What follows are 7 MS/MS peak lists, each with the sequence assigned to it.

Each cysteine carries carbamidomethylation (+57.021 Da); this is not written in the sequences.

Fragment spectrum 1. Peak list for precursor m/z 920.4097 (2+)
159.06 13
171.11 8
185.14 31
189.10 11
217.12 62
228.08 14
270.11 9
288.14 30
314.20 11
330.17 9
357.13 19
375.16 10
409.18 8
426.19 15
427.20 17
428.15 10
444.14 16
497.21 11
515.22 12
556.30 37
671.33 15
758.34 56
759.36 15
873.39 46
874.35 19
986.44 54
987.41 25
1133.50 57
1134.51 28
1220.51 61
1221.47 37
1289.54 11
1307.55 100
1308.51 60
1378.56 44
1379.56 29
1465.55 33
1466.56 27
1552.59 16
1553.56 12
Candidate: TDASSASSFLDSDELER(+10.01) (secure)
Fragment ions: 185.14 y1, 189.10 a2, 217.12 b2, 270.11 b3-H2O, 288.14 b3, 314.20 y2, 357.13 b4-H2O, 375.16 b4, 409.18 y3-H2O, 427.20 y3, 444.14 b5-H2O, 515.22 b6-H2O, 556.30 y4, 671.33 y5, 758.34 y6, 759.36 y6 13C, 873.39 y7, 874.35 y7 13C, 986.44 y8, 987.41 y8 13C, 1133.50 y9, 1134.51 y9 13C, 1220.51 y10, 1221.47 y10 13C, 1289.54 y11-H2O, 1307.55 y11, 1308.51 y11 13C, 1378.56 y12, 1379.56 y12 13C, 1465.55 y13, 1466.56 y13 13C, 1552.59 y14, 1553.56 y14 13C

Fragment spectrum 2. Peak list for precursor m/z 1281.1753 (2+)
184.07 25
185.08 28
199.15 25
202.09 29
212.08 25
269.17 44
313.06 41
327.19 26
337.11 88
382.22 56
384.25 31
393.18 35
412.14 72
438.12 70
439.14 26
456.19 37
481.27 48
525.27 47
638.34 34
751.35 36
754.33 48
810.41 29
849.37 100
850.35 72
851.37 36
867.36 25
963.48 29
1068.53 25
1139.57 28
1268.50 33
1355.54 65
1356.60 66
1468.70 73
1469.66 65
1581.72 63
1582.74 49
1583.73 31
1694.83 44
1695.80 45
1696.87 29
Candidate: EPQTPTNVIILSEAEEESLVLNK(+8.01) (secure)
Fragment ions: 199.15 a2, 269.17 y2, 327.19 a3, 337.11 b3-H2O, 382.22 y3, 438.12 b4-H2O, 456.19 b4, 481.27 y4, 751.35 b7-NH3, 810.41 y7, 849.37 b8-H2O, 867.36 b8, 963.48 b9-NH3, 1068.53 y9, 1139.57 y10, 1268.50 y11, 1355.54 y12, 1356.60 y12 13C, 1468.70 y13, 1469.66 y13 13C, 1581.72 y14, 1582.74 y14 13C, 1694.83 y15, 1695.80 y15 13C

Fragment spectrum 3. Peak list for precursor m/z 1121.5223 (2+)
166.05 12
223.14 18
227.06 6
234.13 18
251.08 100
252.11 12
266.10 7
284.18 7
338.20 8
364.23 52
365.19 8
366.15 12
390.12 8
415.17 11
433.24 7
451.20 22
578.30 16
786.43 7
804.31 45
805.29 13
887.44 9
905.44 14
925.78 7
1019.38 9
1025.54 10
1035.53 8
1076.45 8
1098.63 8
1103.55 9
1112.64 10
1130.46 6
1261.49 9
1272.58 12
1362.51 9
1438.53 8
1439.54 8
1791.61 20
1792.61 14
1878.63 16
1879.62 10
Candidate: LHISPSNMTNQNTPEYMEK(+8.01) (secure)
Fragment ions: 223.14 a2, 251.08 b2, 266.10 y2-H2O, 284.18 y2, 364.23 b3, 365.19 b3 13C, 415.17 y3, 433.24 b4-H2O, 451.20 b4, 578.30 y4, 786.43 y6-H2O, 804.31 y6, 805.29 y6 13C, 887.44 y7-H2O or y15-H2O++, 905.44 y7, 1019.38 y8, 1035.53 b18-H2O++, 1112.64 parent-H2O++, 1130.46 y9-NH3, 1261.49 y10, 1362.51 y11, 1438.53 b13, 1439.54 b13 13C, 1791.61 y15, 1792.61 y15 13C, 1878.63 y16, 1879.62 y16 13C

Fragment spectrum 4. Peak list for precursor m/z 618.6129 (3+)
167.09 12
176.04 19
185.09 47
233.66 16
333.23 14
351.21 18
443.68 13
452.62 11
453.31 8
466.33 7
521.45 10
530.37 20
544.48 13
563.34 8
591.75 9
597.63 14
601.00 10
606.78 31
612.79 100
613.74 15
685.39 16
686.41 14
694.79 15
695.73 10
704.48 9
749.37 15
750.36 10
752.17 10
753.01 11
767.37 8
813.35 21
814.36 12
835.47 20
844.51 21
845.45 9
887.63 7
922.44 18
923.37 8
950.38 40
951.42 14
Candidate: R(+10.01)MEEEQHHWDDR(+10.01)R(+10.01) (secure)
Fragment ions: 167.09 y1-H2O, 185.09 y1, 233.66 y3++, 333.23 y2-H2O, 351.21 y2, 443.68 y6-H2O++, 452.62 y6++, 466.33 y3, 521.45 y7++, 544.48 b8++, 563.34 y12+++ or y4-H2O, 612.79 parent-H2O+++, 685.39 b5, 694.79 b10++, 749.37 y5-H2O, 752.17 b11++, 767.37 y5, 813.35 b6, 814.36 b6 13C, 835.47 b12++ or y12-H2O++, 844.51 y12++, 950.38 b7, 951.42 b7 13C

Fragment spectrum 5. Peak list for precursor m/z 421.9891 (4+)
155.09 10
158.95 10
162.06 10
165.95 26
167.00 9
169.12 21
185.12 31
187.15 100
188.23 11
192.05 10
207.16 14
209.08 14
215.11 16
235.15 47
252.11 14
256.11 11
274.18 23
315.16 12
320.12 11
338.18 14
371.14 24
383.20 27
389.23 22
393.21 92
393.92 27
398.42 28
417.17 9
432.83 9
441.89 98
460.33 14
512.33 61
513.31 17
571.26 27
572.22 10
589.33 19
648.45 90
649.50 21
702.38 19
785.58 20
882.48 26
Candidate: TLEAHK(+8.01)DPHK(+8.01)EVVR(+10.01) (secure)
Fragment ions: 185.12 y1, 187.15 a2, 215.11 b2, 383.20 y3, 393.21 y6++ or b7-H2O++, 441.89 y7++, 512.33 y4, 513.31 y4 13C, 648.45 y5, 649.50 y5 13C, 785.58 y6, 882.48 y7

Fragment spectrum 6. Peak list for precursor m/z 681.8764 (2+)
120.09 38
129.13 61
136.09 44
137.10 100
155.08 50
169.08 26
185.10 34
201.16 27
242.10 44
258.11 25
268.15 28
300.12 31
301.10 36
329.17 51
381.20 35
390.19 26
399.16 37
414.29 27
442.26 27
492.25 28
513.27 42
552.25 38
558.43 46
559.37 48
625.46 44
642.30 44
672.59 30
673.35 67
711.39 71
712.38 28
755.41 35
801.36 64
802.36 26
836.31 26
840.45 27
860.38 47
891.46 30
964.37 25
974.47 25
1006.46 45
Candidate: LDQDK(+8.01)IEALSSK(+8.01) (secure)
Fragment ions: 137.10 y1-H2O, 155.08 y1, 201.16 a2, 242.10 y2, 329.17 y3 or a3, 442.26 y4, 513.27 y5, 625.46 y11++, 642.30 y6, 672.59 parent-H2O++, 755.41 y7, 891.46 y8, 1006.46 y9

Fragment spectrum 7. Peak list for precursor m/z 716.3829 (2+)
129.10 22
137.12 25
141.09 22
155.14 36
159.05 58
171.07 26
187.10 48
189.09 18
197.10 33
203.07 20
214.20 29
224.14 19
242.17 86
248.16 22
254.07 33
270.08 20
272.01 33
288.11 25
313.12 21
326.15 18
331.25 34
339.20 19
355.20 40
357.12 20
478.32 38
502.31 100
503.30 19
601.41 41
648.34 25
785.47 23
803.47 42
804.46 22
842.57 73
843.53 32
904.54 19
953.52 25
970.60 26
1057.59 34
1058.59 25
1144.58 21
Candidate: ADTSSQGALVFLSK(+8.01) (secure)
Fragment ions: 137.12 y1-H2O, 155.14 y1, 159.05 a2, 187.10 b2, 224.14 y2-H2O, 242.17 y2, 270.08 b3-H2O, 288.11 b3, 355.20 y3, 357.12 b4-H2O, 502.31 y4, 503.30 y4 13C, 601.41 y5, 785.47 y7, 842.57 y8, 843.53 y8 13C, 953.52 y9-NH3, 970.60 y9, 1057.59 y10, 1058.59 y10 13C, 1144.58 y11

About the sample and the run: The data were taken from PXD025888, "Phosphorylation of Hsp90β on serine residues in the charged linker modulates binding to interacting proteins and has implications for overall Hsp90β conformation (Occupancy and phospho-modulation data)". In terms of species, the sample is from Homo sapiens. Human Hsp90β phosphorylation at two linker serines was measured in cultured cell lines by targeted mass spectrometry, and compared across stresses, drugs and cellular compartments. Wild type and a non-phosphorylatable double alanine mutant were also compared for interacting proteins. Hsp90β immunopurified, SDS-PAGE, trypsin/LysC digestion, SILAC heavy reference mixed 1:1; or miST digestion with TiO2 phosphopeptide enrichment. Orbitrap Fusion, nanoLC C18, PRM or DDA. Note that the instrument was Orbitrap Fusion. Low-resolution MS/MS; allow 0.5 m/z on fragment masses.